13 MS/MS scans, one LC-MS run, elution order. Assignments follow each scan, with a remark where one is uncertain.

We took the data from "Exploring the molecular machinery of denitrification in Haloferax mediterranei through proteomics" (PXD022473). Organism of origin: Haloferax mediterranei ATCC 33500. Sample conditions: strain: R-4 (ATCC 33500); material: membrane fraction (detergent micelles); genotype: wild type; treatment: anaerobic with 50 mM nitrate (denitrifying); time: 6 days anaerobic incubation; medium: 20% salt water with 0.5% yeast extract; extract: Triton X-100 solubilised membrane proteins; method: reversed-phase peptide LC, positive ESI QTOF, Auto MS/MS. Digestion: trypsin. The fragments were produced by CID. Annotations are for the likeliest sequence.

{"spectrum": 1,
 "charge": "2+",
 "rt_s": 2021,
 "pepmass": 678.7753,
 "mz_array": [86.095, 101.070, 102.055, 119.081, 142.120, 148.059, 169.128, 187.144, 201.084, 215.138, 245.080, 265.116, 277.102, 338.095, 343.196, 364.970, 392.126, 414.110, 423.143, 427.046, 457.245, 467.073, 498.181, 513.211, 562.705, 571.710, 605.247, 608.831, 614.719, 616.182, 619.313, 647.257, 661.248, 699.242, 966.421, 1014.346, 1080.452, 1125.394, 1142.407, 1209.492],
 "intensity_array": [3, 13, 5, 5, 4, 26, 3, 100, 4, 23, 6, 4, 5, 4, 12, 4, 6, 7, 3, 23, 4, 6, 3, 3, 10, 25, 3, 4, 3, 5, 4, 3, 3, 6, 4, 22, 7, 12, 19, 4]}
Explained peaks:
mz,ion
148.059,y1 +E
277.102,y2 +E
392.126,y3 +D
699.242,y6 +GD(na)L
1014.346,y9 +GEE
1142.407,y10 +Q
215.138,b2 +TI
343.196,b3 +Q
1080.452,b10
1209.492,b11 +E
187.144,a2
86.095,imm. L/I
101.070,imm. Q
102.055,imm. E
Candidates, best first: {"TIQGEEGDLDEE with a sodium ion in place of a proton (+21.982 Da) (unlocalised)": "90%"}

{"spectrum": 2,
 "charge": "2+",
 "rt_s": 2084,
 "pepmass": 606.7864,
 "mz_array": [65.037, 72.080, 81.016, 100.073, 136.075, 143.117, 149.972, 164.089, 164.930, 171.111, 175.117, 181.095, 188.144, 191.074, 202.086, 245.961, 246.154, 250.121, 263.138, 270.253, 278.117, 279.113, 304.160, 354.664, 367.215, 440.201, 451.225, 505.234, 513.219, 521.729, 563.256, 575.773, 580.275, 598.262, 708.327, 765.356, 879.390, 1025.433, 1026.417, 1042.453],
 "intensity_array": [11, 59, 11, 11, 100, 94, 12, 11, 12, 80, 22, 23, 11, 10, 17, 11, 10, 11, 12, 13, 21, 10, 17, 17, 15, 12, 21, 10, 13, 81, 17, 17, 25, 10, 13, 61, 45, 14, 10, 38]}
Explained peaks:
mz,ion
175.117,y1 +R
304.160,y2 +E
451.225,y3 +F
580.275,y4 +E
708.327,y5 +Q
354.664,y5 2+
765.356,y6 +G
879.390,y7 +N
440.201,y7 2+
1042.453,y8 +Y
521.729,y8 2+
171.111,b2 +AV
505.234,b5 +YNG
1025.433,y8-NH3
513.219,y8-NH3 2+
143.117,a2
598.262,prec-NH3 2+
263.138,int. VY
72.080,imm. V
136.075,imm. Y
Candidates, best first: {"AVYNGQEFER": "99%"}
Mods: none
Molecular formula: C53H77N15O18
Explained intensity: 74%
Order taken from the database: A1-V2

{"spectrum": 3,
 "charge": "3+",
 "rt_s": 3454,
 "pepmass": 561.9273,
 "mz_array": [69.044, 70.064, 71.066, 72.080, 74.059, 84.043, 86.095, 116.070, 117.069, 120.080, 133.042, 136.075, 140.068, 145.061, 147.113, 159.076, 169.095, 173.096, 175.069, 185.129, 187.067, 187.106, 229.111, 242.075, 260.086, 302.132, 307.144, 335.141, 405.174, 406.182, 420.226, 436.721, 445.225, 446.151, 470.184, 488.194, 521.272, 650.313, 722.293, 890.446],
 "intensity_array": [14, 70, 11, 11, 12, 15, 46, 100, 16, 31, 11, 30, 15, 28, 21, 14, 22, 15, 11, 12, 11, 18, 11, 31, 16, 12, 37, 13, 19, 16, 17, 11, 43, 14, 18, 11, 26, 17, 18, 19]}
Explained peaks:
mz,ion
147.113,y1 +K
74.059,y1 2+
307.144,y2 +C(cam)
420.226,y3 +L
521.272,y4 +T
650.313,y5 +E
445.225,y8 2+ +PAA
145.061,b2 +GS
260.086,b3 +D
722.293,b7
436.721,y8-NH3 2+
242.075,b3-H2O
169.095,int. AP
185.129,int. LA
302.132,int. AET
70.064,imm. P
84.043,imm. E-H2O
86.095,imm. L/I
133.042,imm. C(cam)
136.075,imm. Y
71.066,imm. P M+1
Candidates, best first: {"GSDYLADAPAAETLC(cam)K picked at isotope +2": "90%"}
Mods: carbamidomethylation on C15
Molecular formula: C71H112N18O27S
Explained intensity: 57%
Order taken from the database: G1-S2, Y4-D7, P9-A11

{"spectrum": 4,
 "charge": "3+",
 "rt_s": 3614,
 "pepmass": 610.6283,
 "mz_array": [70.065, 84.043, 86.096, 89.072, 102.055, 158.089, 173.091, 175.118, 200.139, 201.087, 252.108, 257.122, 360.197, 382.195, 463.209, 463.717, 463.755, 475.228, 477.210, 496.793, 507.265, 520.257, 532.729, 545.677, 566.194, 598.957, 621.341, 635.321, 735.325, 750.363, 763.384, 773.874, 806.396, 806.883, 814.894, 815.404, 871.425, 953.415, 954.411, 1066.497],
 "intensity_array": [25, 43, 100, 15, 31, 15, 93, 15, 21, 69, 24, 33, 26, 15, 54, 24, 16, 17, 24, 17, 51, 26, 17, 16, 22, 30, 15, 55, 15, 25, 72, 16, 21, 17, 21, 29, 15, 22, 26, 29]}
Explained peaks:
mz,ion
175.118,y1 +R
360.197,y3 +GQ
507.265,y4 +F
635.321,y5 +Q
763.384,y6 +Q
382.195,y6 2+
814.894,y13 2+
201.087,b2 +AE
953.415,b8
477.210,b8 2+
1066.497,b9 +L
806.396,y13-NH3 2+
173.091,a2
252.108,int. HN
257.122,int. QQ
84.043,imm. E-H2O
86.096,imm. L/I
102.055,imm. E
954.411,b8 M+1
Candidates, best first: {"AEEMQHNLLQQFGQR picked at isotope +1": "99%"}
Mods: none
Molecular formula: C77H121N25O25S
Explained intensity: 63%
Order taken from the database: A1-E2, E3-L8, G13-Q14

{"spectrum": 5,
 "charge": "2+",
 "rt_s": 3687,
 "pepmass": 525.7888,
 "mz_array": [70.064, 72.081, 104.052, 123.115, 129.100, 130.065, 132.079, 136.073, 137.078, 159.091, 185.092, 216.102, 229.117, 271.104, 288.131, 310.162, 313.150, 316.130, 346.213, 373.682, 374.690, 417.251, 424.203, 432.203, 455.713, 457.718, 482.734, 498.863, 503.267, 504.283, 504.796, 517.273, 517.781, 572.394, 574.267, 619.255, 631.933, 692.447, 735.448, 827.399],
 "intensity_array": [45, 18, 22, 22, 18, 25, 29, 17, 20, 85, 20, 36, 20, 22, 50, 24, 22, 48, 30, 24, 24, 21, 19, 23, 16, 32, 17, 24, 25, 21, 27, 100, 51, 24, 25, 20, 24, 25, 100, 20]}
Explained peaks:
mz,ion
346.213,y2 +K(carb)R
572.394,y4 +LL
735.448,y5 +Y
316.130,b2 +WE
574.267,b4-H2O
288.131,a2
517.273,prec-NH3 2+
136.073,imm. Y
159.091,imm. W
Candidates, best first: {"WEYLLK(carb)R": "80%", "something unlisted": "20%"}

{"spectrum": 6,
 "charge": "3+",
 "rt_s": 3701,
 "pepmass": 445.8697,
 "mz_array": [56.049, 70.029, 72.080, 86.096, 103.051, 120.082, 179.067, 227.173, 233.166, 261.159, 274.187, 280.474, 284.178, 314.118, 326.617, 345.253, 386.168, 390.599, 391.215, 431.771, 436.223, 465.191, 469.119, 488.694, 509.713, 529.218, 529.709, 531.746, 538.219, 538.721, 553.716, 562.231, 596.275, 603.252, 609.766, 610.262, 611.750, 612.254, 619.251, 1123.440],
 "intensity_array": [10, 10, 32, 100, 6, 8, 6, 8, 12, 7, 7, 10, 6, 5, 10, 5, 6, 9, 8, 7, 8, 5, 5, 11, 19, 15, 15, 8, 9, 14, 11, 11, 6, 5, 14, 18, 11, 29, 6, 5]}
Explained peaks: none made
Candidates, best first: none found

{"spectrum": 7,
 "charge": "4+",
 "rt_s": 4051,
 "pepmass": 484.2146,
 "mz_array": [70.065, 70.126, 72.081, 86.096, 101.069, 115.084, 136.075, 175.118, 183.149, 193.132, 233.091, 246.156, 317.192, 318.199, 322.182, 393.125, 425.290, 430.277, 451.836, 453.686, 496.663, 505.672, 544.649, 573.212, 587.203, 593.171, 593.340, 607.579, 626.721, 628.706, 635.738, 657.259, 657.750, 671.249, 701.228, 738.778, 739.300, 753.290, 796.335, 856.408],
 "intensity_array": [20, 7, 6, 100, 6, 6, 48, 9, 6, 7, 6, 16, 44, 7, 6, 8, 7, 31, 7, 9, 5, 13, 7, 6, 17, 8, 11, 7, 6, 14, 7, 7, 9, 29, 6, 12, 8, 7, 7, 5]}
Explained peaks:
mz,ion
175.118,y1 +R
246.156,y2 +A
317.192,y3 +A
430.277,y4 +L
593.340,y5 +Y
70.065,imm. P
86.096,imm. L/I
136.075,imm. Y
Candidates, best first: {"LEEMPGEEGYPAYLAAR, carrying a calcium ion in place of two protons (+37.947 Da) at an undetermined site": "40%", "something unlisted": "60%"}

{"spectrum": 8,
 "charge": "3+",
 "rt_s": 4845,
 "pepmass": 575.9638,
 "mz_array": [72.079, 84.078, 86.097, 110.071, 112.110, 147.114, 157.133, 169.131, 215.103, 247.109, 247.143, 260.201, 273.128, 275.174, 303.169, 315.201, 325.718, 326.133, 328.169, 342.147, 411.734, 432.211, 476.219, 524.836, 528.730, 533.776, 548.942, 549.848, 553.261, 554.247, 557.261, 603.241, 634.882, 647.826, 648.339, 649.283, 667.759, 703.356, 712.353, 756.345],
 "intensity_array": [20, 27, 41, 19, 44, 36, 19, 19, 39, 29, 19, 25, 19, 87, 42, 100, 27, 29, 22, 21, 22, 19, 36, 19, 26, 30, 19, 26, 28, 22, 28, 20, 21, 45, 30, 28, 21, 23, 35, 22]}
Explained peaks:
mz,ion
147.114,y1 +K
315.201,y3 +PA
533.776,y10 2+
647.826,y12 2+ +LD
712.353,y13 2+ +E
303.169,b2 +(+26)-LY
432.211,b3 +E
703.356,y13-H2O 2+
112.110,a1
275.174,a2
86.097,imm. L/I
110.071,imm. H
Candidates, best first: {"(+26)-LYELDSDIHLADPAK": "35%", "something unlisted": "65%"}

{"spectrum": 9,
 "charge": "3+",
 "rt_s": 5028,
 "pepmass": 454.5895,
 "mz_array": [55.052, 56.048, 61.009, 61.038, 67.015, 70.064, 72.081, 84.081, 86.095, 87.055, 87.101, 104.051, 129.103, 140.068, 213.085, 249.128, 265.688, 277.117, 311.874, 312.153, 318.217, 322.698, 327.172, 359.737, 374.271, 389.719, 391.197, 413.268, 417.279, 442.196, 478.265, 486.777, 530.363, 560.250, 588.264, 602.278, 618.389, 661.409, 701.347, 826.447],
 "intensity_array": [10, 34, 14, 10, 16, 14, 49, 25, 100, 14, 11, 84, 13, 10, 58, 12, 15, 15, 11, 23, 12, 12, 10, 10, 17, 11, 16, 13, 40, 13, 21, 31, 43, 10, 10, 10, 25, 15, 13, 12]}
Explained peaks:
mz,ion
417.279,y3 +VK(carb)K
530.363,y4 +I
265.688,y4 2+
661.409,y5 +M
486.777,y8 2+ +PDV
277.117,b2 +EF
602.278,b5 +LPD
701.347,b6 +V
129.103,y1-H2O
478.265,y8-NH3 2+
213.085,int. PD
312.153,int. PDV
70.064,imm. P
72.081,imm. V
84.081,imm. K-NH3
86.095,imm. L/I
104.051,imm. M
Candidates, best first: {"EFLPDVMIVK(carb)K": "75%", "EFLPDVMIVKK(carb)": "15%"}
The peaks do not settle the modification site.

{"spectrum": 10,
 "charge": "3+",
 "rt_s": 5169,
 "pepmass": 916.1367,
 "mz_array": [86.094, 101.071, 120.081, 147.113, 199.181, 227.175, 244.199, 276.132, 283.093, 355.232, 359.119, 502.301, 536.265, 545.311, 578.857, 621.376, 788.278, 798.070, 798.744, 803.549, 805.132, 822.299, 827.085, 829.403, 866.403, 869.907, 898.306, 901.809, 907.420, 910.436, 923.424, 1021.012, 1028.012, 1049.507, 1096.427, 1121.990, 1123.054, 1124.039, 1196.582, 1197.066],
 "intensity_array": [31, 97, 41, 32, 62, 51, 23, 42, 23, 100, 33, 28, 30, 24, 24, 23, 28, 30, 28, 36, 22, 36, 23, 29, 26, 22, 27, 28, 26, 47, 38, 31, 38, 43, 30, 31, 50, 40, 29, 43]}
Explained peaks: none made
Candidates, best first: unassigned

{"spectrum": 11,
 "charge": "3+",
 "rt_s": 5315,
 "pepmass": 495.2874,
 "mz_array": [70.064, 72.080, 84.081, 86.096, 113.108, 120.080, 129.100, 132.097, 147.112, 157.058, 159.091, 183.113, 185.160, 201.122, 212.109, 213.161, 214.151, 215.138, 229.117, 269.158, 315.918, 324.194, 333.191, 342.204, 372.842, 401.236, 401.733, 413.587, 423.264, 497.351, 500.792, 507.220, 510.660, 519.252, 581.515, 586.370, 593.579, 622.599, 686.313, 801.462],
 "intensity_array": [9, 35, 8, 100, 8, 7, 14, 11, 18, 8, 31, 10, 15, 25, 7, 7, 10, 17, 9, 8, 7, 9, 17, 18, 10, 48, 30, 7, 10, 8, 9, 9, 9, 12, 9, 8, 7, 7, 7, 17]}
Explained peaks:
mz,ion
147.112,y1 +K
333.191,y2 +W
801.462,y6
401.236,y6 2+
229.117,b2 +EV
342.204,b3 +L
129.100,y1-H2O
324.194,b3-H2O
423.264,b4-H2O
201.122,a2
213.161,int. VL
70.064,imm. P
72.080,imm. V
84.081,imm. K-NH3
86.096,imm. L/I
159.091,imm. W
Candidates, best first: {"EVLVEIPK(carb)VTWK": "40%", "something unlisted": "60%"}

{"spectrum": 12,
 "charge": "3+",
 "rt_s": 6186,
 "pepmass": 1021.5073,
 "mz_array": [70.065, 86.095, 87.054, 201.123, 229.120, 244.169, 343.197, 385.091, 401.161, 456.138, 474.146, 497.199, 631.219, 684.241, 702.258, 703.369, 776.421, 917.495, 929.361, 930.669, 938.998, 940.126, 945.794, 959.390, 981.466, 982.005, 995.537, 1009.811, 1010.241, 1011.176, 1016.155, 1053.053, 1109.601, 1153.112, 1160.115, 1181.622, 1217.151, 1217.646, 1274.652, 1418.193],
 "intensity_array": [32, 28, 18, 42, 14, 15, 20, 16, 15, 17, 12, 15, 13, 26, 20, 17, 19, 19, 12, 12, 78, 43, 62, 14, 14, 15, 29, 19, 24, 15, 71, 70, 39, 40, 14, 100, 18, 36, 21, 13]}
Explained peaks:
mz,ion
776.421,y12 2+
938.998,y15 2+ +PEV
995.537,y16 2+ +L
1053.053,y17 2+ +D
1109.601,y18 2+ +I
1153.112,y19 2+ +S
1181.622,y20 2+ +G
1217.151,y21 2+ +A
1274.652,y22 2+ +D
229.120,b2 +DL
497.199,b5-H2O
684.241,b7-NH3
201.123,a2
70.065,imm. P
86.095,imm. L/I
87.054,imm. N
1217.646,y21 2+ M+1
Candidates, best first: {"DLNGDDAGSIDLPEVFETAYRPDLIK(carb)R": "35%", "something unlisted": "65%"}

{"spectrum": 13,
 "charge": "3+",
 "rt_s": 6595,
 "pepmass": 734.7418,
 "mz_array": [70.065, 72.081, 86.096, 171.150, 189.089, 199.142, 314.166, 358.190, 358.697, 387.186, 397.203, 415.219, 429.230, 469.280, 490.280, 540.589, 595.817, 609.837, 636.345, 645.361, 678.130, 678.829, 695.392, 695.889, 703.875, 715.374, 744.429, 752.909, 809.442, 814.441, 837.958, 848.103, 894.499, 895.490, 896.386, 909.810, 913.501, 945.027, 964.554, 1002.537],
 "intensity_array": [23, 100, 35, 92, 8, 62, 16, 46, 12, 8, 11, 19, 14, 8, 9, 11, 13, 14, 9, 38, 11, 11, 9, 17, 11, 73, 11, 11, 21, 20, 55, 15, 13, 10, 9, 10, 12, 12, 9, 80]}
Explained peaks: none made
Candidates, best first: no peptide assigned